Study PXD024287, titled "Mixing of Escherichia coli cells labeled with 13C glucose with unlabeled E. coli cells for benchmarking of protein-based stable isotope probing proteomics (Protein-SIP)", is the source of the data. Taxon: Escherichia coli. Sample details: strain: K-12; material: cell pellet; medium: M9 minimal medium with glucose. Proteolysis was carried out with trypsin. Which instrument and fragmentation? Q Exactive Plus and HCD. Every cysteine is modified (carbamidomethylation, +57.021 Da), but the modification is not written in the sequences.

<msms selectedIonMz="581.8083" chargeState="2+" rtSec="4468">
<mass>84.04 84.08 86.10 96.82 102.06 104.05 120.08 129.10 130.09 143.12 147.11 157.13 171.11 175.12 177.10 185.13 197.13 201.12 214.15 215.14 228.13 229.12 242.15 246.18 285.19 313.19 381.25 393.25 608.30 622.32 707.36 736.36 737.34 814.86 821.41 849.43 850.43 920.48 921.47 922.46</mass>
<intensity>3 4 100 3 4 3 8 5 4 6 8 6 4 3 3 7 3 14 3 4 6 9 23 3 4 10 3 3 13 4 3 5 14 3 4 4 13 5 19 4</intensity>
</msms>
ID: DLLNVPSNYK - very strong, 99%
Modifications: none | Molecular formula: C52H83N13O17 | Calculated mass: 1161.6030 Da | Error: -0.8 ppm | Backbone bonds with an ion: 3 of 9 | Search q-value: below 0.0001 | Taxon: Escherichia coli | Order taken from the database: D1-L2, L3-V5, P6-Y9
Fragment matches: y1 = 147.11; y5 = 608.30; b2 = 229.12; y1-18 = 129.10; y1-17 = 130.09; a2 = 201.12; int VP = 197.13; int LN = 228.13; imm. K-17 = 84.08; imm. L/I = 86.10